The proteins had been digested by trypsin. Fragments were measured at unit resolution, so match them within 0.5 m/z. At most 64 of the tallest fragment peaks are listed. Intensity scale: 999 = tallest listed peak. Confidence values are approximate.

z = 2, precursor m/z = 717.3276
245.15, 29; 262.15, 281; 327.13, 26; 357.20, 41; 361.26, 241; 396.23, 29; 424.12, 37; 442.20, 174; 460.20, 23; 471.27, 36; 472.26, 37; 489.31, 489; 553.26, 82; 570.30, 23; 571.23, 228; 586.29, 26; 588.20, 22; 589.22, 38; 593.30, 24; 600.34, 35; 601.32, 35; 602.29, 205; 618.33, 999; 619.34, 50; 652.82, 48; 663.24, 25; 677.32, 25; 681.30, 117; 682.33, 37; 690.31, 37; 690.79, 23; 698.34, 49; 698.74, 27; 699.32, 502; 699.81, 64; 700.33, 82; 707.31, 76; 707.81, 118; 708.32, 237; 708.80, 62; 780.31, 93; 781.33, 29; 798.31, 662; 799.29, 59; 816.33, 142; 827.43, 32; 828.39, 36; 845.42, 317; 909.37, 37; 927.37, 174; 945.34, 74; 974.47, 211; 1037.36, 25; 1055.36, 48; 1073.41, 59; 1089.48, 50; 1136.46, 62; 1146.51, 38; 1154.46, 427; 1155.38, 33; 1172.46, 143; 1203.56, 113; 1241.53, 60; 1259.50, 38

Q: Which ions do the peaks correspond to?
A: 245.15 y2-NH3, 262.15 y2, 327.13 b4-H2O, 361.26 y3, 442.20 b5-H2O, 460.20 b5, 471.27 y4-H2O, 472.26 y4-NH3, 489.31 y4, 571.23 b6-H2O, 589.22 b6, 600.34 y5-H2O, 601.32 y5-NH3, 602.29 y11 2+, 618.33 y5, 619.34 y5 M+1, 652.82 y12 2+, 699.32 b7-H2O, 708.32 precursor-H2O 2+, 798.31 b8-H2O, 816.33 b8, 827.43 y7-H2O, 828.39 y7-NH3, 845.42 y7, 927.37 b9-H2O, 945.34 b9, 974.47 y8, 1055.36 b10-H2O, 1073.41 b10, 1089.48 y9, 1146.51 y10, 1154.46 b11-H2O, 1172.46 b11, 1203.56 y11, 1241.53 b12-H2O, 1259.50 b12

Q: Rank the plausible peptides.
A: {"ETGGDEQVEQVSR": "99%"}

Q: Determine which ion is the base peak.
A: The signal at m/z 618.33 corresponds to y5, namely the last 5 residues (EQVSR), charge 1+.

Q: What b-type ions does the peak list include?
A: b5, b6, b8, b9, b10, b11 and b12.

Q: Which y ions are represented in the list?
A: y2, y3, y4, y5, y7, y8, y9, y10, y11 and y12.